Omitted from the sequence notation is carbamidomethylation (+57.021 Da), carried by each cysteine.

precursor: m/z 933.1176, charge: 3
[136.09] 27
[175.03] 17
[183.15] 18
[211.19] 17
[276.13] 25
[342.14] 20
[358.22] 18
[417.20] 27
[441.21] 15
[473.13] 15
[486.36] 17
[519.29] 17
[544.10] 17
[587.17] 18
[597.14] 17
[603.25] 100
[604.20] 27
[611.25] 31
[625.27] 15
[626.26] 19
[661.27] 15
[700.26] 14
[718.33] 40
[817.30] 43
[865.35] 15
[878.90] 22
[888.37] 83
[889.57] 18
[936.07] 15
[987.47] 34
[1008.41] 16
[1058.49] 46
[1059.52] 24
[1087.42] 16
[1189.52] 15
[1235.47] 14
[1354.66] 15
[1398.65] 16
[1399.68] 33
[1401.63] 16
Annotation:
mz,ion
136.09,Imm-Y
175.03,y1
276.13,b2
417.20,y3
603.25,y5
604.20,y5 M+1
625.27,b5
718.33,y6
817.30,y7
888.37,y8
987.47,y9
1058.49,y10
1059.52,y10 M+1
1087.42,y20^2+
1189.52,y11
1235.47,b11
1398.65,b12
1399.68,y13
Peptide: FQMAFPDGLIDYPIMAVAVDGEQNR (0.99)
Molecular formula: C125H189N31O38S2
Bonds covered: 13 of 24
Taxon: Trichodesmium erythraeum
Stretches of unproven order: F1-Q2, M3-F5, P6-D11, P13-I14, G21-E22, Q23-N24

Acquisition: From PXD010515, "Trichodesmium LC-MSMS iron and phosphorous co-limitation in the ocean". The origin of the sample is Trichodesmium erythraeum IMS101. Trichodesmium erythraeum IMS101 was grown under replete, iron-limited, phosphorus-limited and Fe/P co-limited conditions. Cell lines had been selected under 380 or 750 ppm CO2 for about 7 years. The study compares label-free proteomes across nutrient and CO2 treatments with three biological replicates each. Experimental condition: strain: IMS101. The peptides come from proteins digested with trypsin. Note that the instrument was Orbitrap Fusion. Low-resolution MS/MS; allow 0.5 m/z on fragment masses.